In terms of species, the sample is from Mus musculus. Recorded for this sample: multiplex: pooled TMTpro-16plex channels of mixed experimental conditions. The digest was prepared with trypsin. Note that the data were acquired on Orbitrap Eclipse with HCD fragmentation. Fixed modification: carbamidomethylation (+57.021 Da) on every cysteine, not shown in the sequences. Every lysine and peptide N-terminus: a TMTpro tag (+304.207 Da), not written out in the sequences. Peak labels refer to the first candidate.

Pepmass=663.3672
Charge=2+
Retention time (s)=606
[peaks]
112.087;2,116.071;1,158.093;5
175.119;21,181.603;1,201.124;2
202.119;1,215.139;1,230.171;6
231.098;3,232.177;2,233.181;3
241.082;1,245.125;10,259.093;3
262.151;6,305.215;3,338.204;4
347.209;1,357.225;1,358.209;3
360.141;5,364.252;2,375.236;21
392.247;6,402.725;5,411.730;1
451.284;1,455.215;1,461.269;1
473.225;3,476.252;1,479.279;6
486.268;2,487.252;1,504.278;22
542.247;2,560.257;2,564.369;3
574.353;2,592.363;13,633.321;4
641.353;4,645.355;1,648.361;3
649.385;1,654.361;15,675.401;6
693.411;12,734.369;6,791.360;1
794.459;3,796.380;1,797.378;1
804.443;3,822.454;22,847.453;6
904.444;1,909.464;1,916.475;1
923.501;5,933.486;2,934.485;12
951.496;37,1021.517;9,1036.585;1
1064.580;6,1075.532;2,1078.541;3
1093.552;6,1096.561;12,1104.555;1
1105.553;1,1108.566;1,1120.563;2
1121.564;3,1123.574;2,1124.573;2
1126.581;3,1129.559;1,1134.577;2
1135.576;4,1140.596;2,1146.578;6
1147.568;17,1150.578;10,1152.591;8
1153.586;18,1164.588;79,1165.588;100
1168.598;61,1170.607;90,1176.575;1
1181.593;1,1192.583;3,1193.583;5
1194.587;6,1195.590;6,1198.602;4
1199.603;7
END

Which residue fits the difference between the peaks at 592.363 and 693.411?
Difference 101.048, in line with threonine (T) (residue mass 101.048).

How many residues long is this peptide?
9 residues long.

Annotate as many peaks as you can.
112.087 immonium R-NH3 | 158.093 y1-NH3 | 175.119 y1 | 245.125 y2-NH3 | 262.151 y2 | 305.215 tag ion | 357.225 y3-H2O | 358.209 y3-NH3 | 360.141 int TEE | 364.252 a1 | 375.236 y3 | 392.247 b1 | 451.284 a2 | 461.269 b2-H2O | 473.225 int LTEE | 479.279 b2 | 486.268 y4-H2O | 487.252 y4-NH3 | 504.278 y4 | 564.369 a3 | 574.353 b3-H2O | 592.363 b3 | 633.321 y5 | 654.361 p-H2O^2 | 675.401 b4-H2O | 693.411 b4 | 734.369 y6 | 794.459 a5 | 804.443 b5-H2O | 822.454 b5 | 847.453 y7 | 916.475 y8-H2O | 923.501 a6 | 933.486 b6-H2O | 934.485 y8 | 951.496 b6 | 1036.585 a7 | 1064.580 b7

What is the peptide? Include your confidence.
SSLTEEISR (prob. 0.99)

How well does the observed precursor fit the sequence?
The mass error is +3.0 ppm, as the calculated m/z is 663.3652.

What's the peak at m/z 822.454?
Peak at m/z 822.454, assigned b5: the first 5 residues (SSLTE), charge 1+.

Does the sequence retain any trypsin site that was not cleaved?
None present.